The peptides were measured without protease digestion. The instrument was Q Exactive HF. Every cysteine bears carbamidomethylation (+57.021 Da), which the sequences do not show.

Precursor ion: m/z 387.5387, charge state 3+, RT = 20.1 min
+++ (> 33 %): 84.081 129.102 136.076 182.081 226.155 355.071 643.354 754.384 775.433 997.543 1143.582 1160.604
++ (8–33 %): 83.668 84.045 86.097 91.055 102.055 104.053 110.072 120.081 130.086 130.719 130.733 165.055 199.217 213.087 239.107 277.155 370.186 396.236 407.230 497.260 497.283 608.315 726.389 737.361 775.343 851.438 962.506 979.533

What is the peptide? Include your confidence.
RKPDEQPKY
Conf.: 95%

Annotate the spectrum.
| m/z | ion |
|---|---|
| 182.081 | y1 |
| 407.230 | y3 |
| 497.283 | b4 |
| 754.384 | b6 |
| 851.438 | b7 |
| 979.533 | b8 |
| 608.315 | b5-H2O |
| 737.361 | b6-NH3 |
| 962.506 | b8-NH3 |
| 726.389 | a6 |
| 1160.604 | parent |
| 84.045 | immonium E-H2O |
| 84.081 | immonium K-NH3 |
| 102.055 | immonium E |
| 136.076 | immonium Y |

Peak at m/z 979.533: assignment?
Ion b8 is the peak at m/z 979.533: the first 8 residues (RKPDEQPK), charge 1+.

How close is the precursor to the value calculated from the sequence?
The error is -3.7 ppm relative to the theoretical m/z of 387.5401.

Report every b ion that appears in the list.
b4, b6, b7 and b8.

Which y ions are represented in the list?
y1 and y3.